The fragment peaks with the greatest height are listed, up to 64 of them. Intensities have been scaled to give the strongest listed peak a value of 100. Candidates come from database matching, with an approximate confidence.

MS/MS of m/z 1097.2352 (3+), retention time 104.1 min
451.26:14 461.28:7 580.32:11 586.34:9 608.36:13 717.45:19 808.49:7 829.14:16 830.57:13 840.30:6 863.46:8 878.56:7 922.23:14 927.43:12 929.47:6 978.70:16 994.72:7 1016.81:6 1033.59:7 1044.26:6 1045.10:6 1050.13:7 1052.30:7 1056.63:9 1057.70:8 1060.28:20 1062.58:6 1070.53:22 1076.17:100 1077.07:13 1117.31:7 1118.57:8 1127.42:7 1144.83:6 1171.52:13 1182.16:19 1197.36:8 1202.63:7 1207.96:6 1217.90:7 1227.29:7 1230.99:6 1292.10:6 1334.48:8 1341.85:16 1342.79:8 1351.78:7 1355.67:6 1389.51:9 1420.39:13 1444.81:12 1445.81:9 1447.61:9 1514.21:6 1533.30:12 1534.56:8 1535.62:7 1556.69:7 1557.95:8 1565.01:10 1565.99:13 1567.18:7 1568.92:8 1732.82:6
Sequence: (+304.21)-RM(+15.99)PC(+47.98)AEDYLSVVLNQLC(+57.02)VLHEK(+304.21)
Conf.: 0.85
Alternative assignments: -
Molecular formula: C129[13C]14H235N33[15N]4O44S3
Calculated monoisotopic mass: 3288.6802 Da
Bond coverage: 18 of 21
Protein: Albumin (ALB, P02768)
Position in protein: 469-490
Taxon: Homo sapiens
Precursor neutral mass: 3288.684 Da
Order not shown by the fragments: P3-C4, N14-Q15, L16-C17
Annotated peaks: 451.26 is y1 | 461.28 is b1 | 580.32 is y2 or a2 | 586.34 is b7²⁺ or y12³⁺ | 608.36 is b2 | 717.45 is y3 | 808.49 is b11-H2O²⁺ | 829.14 is y11²⁺ | 830.57 is y4 | 878.56 is y12²⁺ | 922.23 is y13²⁺ | 927.43 is b5 | 929.47 is y5 | 978.70 is y14²⁺ | 1056.63 is b6 | 1060.28 is y15²⁺ | 1171.52 is b7 | 1182.16 is y17²⁺ | 1202.63 is y7 | 1217.90 is y18²⁺ | 1334.48 is b8 | 1341.85 is y20²⁺ | 1355.67 is b20²⁺ | 1420.39 is b21²⁺ | 1444.81 is y9 | 1445.81 is y9 isotope | 1447.61 is b9 | 1534.56 is b10 | 1535.62 is b10 isotope | 1557.95 is y10 | 1732.82 is b12

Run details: The sample was sourced from Homo sapiens. Experimental condition: material: retina (macular punch inferior to fovea); mixed in multiplex: post-mortem interval 12 h and 18 h, 7 donors; fraction: high pH fraction 33% acetonitrile. Enzymatic digestion was performed using trypsin. MS instrument: Orbitrap Eclipse | fragmentation: CID. Fragments were measured at unit resolution, so match them within 0.5 m/z.